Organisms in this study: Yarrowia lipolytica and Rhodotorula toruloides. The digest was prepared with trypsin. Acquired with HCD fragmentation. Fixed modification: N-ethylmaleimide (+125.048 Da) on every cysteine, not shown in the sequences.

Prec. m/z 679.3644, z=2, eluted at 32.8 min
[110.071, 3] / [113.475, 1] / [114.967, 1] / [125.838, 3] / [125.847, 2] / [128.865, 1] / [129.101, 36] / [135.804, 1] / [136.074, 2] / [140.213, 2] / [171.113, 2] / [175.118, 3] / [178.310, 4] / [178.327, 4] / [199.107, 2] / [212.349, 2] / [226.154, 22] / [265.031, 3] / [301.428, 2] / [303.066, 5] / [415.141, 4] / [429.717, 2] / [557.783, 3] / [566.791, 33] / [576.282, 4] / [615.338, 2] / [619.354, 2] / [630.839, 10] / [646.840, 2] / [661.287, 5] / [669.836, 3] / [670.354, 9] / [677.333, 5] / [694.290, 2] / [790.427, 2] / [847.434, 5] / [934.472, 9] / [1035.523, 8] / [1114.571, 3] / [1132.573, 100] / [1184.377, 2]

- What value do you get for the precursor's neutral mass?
  Neutral mass = 2 × (m/z − 1.00728) = 1356.714 Da.

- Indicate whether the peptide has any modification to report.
  No reportable modification.

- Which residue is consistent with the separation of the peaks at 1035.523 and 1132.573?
  gap=97.050; residue=proline (P); residue mass=97.053

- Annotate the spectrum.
  y10 = 1132.573 | y10²⁺ = 566.791 | b2 = 226.154 | y11²⁺ = 630.839 | y8 = 934.472 | p-H2O²⁺ = 670.354 | y9 = 1035.523 | y5 = 677.333 | y7 = 847.434 | y4 = 576.282 | y1 = 175.118 | y10-H2O²⁺ = 557.783 | y10-H2O = 1114.571 | y6 = 790.427 | GL internal = 171.113 | PT internal = 199.107

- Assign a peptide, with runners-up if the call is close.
  1) PKPTSGLTWSQR	0.99